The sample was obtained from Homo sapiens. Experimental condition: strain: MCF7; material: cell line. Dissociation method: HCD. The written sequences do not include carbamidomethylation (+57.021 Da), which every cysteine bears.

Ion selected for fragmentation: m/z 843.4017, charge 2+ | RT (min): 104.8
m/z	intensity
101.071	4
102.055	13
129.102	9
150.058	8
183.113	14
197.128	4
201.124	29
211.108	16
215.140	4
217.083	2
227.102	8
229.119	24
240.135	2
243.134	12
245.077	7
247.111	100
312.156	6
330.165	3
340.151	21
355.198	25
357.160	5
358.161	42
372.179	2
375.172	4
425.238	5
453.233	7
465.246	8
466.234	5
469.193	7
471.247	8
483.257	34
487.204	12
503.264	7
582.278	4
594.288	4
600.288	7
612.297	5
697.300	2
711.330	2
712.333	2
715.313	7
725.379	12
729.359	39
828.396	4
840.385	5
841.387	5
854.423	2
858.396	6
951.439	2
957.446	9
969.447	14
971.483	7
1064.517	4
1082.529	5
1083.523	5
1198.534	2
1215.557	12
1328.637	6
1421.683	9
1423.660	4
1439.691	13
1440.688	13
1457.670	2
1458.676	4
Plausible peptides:
1. EVELN(deam)ELEPEKQPM (prob. 98%)
Chemical formula: C72H116N16O28S; Precursor error: +1.4 ppm; Matched intensity: 82%; Protein: Amino acid transporter heavy chain SLC3A2 (SLC3A2, P08195); Taxon: Homo sapiens; Residues whose order the peaks leave open: E1-V2, N5-E6, P9-E10
Explained peaks:
y_1 +M: 150.058
y_2 +P: 247.111
y_3 +Q: 375.172
y_4 +K: 503.264
y_6 +PE: 729.359
y_7 +E: 858.396
y_8 +L: 971.483
y_10 +N(deam)E: 1215.557
y_11 +L: 1328.637
y_12 +E: 1457.670
b_2 +EV: 229.119
b_3 +E: 358.161
b_4 +L: 471.247
b_6 +N(deam)E: 715.313
b_7 +L: 828.396
b_8 +E: 957.446
b_12: 1439.691
y_3-H2O: 357.160
y_6-NH3: 712.333
y_7-H2O: 840.385
y_7-NH3: 841.387
y_9-H2O: 1082.529
y_10-NH3: 1198.534
b_2-H2O: 211.108
b_3-H2O: 340.151
b_4-H2O: 453.233
b_6-H2O: 697.300
b_12-H2O: 1421.683
a_1: 102.055
a_2: 201.124
a_3: 330.165
internal EL-CO: 215.140
internal N(deam)E-CO: 217.083
internal EP: 227.102
internal EL: 243.134
internal N(deam)E: 245.077
internal PEK: 355.198
internal ELE: 372.179
internal PEKQ: 483.257
internal ELN(deam)E: 487.204
immonium Q: 101.071
y_9-H2O M+1: 1083.523
b_12 M+1: 1440.688
y_12 M+1: 1458.676